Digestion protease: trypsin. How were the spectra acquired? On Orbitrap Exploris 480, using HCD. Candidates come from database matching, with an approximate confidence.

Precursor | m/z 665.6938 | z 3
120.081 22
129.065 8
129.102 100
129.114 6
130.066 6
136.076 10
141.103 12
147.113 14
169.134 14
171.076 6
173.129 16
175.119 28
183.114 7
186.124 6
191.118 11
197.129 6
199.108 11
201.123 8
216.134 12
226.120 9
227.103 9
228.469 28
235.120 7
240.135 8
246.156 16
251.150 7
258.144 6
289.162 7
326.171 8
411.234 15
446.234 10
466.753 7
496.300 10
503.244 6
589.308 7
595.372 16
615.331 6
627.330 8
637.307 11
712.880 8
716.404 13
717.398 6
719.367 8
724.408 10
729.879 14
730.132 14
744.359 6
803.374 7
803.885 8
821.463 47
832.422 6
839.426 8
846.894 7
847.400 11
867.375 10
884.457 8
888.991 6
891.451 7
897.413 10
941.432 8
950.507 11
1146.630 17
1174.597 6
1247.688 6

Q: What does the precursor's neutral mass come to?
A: 1994.060 Da, found by subtracting 1.00728 from the m/z and multiplying the difference by 3.

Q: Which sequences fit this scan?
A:
1. AFKDTGKTPVEPEVAIHR	0.99

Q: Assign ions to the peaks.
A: 175.119 [y1], 496.300 [y4], 595.372 [y5], 724.408 [y6], 821.463 [y7], 411.234 [y7 2+], 950.507 [y8], 1146.630 [y10], 1247.688 [y11], 888.991 [y16 2+], 1174.597 [b11], 466.753 [y8-H2O 2+], 615.331 [y11-H2O 2+], 832.422 [b8-NH3], 627.330 [b12-H2O 2+], 191.118 [a2], 326.171 [internal PVE], 120.081 [immonium F], 129.114 [immonium R]

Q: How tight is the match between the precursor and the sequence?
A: Computed m/z 665.6935, giving +0.5 ppm error.